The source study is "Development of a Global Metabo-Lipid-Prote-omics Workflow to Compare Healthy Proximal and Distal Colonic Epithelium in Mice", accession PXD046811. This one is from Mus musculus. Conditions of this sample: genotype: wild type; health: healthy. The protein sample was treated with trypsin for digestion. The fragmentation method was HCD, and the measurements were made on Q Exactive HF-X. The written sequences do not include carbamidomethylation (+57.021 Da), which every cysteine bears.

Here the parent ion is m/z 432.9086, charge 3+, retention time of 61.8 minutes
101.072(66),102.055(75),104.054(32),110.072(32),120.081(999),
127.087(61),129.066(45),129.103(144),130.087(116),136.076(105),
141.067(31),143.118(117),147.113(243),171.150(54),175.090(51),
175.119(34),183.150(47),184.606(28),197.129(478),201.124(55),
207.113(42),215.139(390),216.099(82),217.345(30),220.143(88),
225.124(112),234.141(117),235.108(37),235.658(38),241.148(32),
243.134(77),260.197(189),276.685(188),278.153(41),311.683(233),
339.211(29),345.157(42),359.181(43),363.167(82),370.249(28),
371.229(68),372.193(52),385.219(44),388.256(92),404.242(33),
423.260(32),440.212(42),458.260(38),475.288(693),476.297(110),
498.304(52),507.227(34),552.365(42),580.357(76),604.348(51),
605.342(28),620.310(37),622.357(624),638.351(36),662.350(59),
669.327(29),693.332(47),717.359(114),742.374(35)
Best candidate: GGRVPLPINDMK
Match confidence: highly likely, 90%
Competing matches: n/a
Calculated mass: 1295.7020 Da; Share of listed intensity explained: 15%; Source protein: Epsilon-sarcoglycan (Sgce, O70258); Position in protein: 208-219; Residues whose order the peaks leave open: G1-P5, N9-D10
Assignments: 147.11 [y1]; 278.15 [y2]; 507.23 [y4]; 620.31 [y5]; 717.36 [y6]; 359.18 [y6++]; 234.14 [b5++]; 580.36 [b6]; 339.21 [b7++]; 129.10 [y1-H2O]; 130.09 [y1-NH3]; 552.37 [a6]; 104.05 [immonium M]